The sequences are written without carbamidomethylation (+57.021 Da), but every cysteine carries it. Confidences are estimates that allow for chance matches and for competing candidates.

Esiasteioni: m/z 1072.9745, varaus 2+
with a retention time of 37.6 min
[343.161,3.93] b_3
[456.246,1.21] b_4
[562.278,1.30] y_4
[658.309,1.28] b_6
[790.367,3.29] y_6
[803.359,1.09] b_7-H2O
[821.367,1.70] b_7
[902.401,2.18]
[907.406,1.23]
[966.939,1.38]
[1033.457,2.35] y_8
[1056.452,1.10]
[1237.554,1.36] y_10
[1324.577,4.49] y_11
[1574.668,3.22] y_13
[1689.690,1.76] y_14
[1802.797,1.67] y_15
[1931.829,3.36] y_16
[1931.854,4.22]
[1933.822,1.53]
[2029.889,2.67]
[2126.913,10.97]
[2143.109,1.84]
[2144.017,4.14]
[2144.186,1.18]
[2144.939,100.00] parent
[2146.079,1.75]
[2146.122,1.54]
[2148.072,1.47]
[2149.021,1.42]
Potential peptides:
#1 NVEIDSYSGFQDNNHFMK [secure, 99%]
Mods: none
Formula: C93H133N25O32S
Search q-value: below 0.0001
Order not fixed by the main ion series: N1-V2, G9-F10, Q11-D12, H15-K18

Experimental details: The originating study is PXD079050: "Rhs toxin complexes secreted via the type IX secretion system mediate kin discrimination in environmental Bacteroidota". The sample was prepared from Chryseobacterium nematophagum. Sample details: material: culture supernatant (secreted proteins); time: overnight culture; extract: TCA precipitation. Peptides were generated by digestion with trypsin. Spectra from timsTOF HT.